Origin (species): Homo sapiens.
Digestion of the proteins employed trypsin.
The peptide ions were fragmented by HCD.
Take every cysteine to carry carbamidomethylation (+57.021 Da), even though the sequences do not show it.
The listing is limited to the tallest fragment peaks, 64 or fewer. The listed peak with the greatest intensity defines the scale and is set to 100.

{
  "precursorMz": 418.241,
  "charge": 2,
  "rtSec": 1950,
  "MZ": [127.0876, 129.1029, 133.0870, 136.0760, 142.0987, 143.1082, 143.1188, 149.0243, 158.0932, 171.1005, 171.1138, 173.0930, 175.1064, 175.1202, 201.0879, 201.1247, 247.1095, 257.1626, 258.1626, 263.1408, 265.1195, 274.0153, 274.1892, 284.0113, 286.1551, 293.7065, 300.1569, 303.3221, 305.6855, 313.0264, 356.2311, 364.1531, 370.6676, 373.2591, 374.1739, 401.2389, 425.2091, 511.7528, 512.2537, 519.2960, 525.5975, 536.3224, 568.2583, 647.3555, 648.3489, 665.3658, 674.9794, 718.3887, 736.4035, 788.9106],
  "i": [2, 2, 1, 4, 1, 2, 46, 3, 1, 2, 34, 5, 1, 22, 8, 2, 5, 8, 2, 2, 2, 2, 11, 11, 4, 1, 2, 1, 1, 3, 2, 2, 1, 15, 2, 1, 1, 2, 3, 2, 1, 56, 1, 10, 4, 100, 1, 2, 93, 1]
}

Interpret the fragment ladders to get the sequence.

The precursor has m/z 418.241 and charge 2+, which gives a neutral mass of 834.467 Da.

y series (read from the C-terminus; start 19.018, water plus a proton):
y1 175.1202: +156.1024 = R
y2 274.1892: +99.0690 = V
y3 373.2591: +99.0699 = V
y4 536.3224: +163.0633 = Y
y5 665.3658: +129.0434 = tentatively E
y6 736.4035: +71.0377 = A
From the final y ion to the full peptide (MH+): 99.07 = V

We read the b series from the N-terminus, starting from a proton (1.007):
b2 171.1138: +170.1065 = possibly A + V, or G + L/I
b3 300.1569: +129.0431 = tentatively E

So far the sequence reads VA<gap 129.0431>YVVR, with masses in place of the unread parts.

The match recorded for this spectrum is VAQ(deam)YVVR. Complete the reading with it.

129.0431 = Q(deam) (calculated 129.043)
Its calculated mass is 834.460 Da, and the precursor gives 834.467.

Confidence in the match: secure
Labelled peaks:
m/z 175.1202: y1
m/z 274.1892: y2
m/z 373.2591: y3
m/z 536.3224: y4
m/z 665.3658: y5
m/z 736.4035: y6
m/z 171.1138: b2
m/z 300.1569: b3
m/z 158.0932: y1-NH3
m/z 257.1626: y2-NH3
m/z 356.2311: y3-NH3
m/z 519.2960: y4-NH3
m/z 143.1188: a2
m/z 173.0930: AQ(deam)-CO internal
m/z 201.0879: AQ(deam) internal
m/z 263.1408: YV internal
m/z 364.1531: AQ(deam)Y internal
m/z 136.0760: imm(Y)